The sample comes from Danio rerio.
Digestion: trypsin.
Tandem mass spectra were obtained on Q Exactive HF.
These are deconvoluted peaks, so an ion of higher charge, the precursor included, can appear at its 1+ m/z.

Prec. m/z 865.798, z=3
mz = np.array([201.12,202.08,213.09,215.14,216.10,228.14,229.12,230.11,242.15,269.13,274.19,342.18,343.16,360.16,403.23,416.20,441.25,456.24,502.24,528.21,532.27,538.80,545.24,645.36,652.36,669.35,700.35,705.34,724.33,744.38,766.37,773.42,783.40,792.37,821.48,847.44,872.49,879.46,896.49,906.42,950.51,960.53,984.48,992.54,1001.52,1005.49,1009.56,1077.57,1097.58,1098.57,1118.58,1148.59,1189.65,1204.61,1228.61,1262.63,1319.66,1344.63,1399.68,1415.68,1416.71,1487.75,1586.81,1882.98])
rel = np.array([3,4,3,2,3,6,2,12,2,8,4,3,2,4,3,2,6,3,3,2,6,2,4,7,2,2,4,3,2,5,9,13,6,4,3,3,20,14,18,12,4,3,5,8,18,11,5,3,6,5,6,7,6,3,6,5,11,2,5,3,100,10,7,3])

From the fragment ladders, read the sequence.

For the precursor at m/z 865.798 in charge state 3+, the neutral mass is 2594.372 Da.

y series, read from the C-terminus, starting from water plus a proton (19.018):
y2 274.19: +255.17 = tentatively R + V, order unknown
y3 403.23: +129.04 = E
y4 532.27: +129.04 = E
y5 645.36: +113.09 = L/I
y6 773.42: +128.06 = Q
y7 872.49: +99.07 = V
y8 1001.52: +129.03 = E
y9 1148.59: +147.07 = F
y10 1262.63: +114.04 = N
y11 1319.66: +57.03 = G
y12 1416.71: +97.05 = P
y13 1487.75: +71.04 = A
y14 1586.81: +99.06 = V
MH+ exceeds the last y ion by 1008.57, corresponding to an unresolved gap

b fragments, read from the N-terminus, starting with one proton (1.007):
b2 228.14: +227.13 = tentatively A + R, or L/I + N, or Q + V, order unknown
b3 342.18: +114.04 = N
b4 441.25: +99.07 = V
b6 669.35: +228.10 = tentatively D + L/I, or E + V, or M + P, or N + N, order unknown
b7 783.40: +114.05 = N
b8 896.49: +113.09 = L/I
b9 1009.56: +113.07 = L/I

That gives {227.13}NV{228.10}NLLVAPGNFEVQLEE{255.17}; these steps do not settle the rest. L = Leu or Ile.

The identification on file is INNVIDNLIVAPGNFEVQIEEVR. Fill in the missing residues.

IN accounts for the 227.13 gap (calc. 227.127).
ID accounts for the 228.10 gap (calc. 228.111).
VR accounts for the 255.17 gap (calc. 255.170).
The whole peptide comes to 2594.370 Da, against 2594.372 measured.

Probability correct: 99%
Ion assignments: internal ID-CO at 201.12 | b2 at 228.14 | internal ID at 229.12 | internal QI at 242.15 | internal PGN at 269.13 | y2 at 274.19 | b3 at 342.18 | internal IDN at 343.16 | y3 at 403.23 | internal PGNF at 416.20 | b4 at 441.25 | internal IDNL at 456.24 | y4 at 532.27 | internal PGNFE at 545.24 | y5 at 645.36 | b6 at 669.35 | y12-NH3++ at 700.35 | y13++ at 744.38 | b7-NH3 at 766.37 | y6 at 773.42 | b7 at 783.40 | y7 at 872.49 | b8-NH3 at 879.46 | b8 at 896.49 | b9-NH3 at 992.54 | y8 at 1001.52 | b9 at 1009.56 | y9 at 1148.59 | y10 at 1262.63 | y11 at 1319.66 | y12-NH3 at 1399.68 | y12 at 1416.71 | y13 at 1487.75 | y14 at 1586.81